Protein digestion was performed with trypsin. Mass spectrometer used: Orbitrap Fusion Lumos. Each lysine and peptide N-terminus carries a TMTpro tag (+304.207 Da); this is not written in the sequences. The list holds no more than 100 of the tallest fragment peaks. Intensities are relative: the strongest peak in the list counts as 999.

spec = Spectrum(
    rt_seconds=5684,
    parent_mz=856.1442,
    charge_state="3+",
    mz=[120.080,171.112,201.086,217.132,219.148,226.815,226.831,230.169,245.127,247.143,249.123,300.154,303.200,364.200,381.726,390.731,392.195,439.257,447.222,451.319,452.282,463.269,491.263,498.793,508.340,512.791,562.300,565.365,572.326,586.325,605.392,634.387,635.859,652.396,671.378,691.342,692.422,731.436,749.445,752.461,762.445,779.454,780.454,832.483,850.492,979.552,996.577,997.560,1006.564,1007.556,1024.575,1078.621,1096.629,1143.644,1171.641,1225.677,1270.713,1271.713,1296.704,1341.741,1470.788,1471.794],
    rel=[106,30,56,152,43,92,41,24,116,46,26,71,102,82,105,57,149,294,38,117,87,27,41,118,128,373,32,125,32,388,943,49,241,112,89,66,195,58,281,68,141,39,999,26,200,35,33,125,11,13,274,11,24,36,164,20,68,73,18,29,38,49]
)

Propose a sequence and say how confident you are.
FLSQPFFVAEVFTGSPGK
Confidence in the match: 99%

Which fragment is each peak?
imm F (120.08), int(VA) (171.11), int(AE) (201.09), int(PF-CO) (217.13), int(FV-CO) (219.15), int(PF) (245.13), int(FV) (247.14), int(FT) (249.12), int(VAE) (300.15), y3(2+) (303.20), int(PFF) (392.20), int(FVAE) (447.22), y1 (451.32), b1 (452.28), int(PFFV) (491.26), y2 (508.34), int(PFFVA) (562.30), b2 (565.37), y3 (605.39), b3-H2O (634.39), b3 (652.40), int(PFFVAE) (691.34), y4 (692.42), y5-H2O (731.44), y5 (749.45), a4 (752.46), b4-H2O (762.45), b4 (780.45), y6-H2O (832.48), y6 (850.49), y7-H2O (979.55), a6 (996.58), y7 (997.56), b6-H2O (1006.56), b6-NH3 (1007.56), b6 (1024.58), y8-H2O (1078.62), y8 (1096.63), a7 (1143.64), b7 (1171.64), y9 (1225.68), b8 (1270.71), b8+i (1271.71), y10 (1296.70), b9 (1341.74), b10 (1470.79), b10+i (1471.79)

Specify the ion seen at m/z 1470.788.
The m/z 1470.788 peak is b10, meaning the first 10 residues (FLSQPFFVAE), charge 1+.

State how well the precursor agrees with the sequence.
Compared with the calculated m/z (856.1449), the error amounts to -0.8 ppm.

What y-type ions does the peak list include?
y1, y2, y3, y4, y5, y6, y7, y8, y9 and y10.

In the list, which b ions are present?
b1, b2, b3, b4, b6, b7, b8, b9 and b10.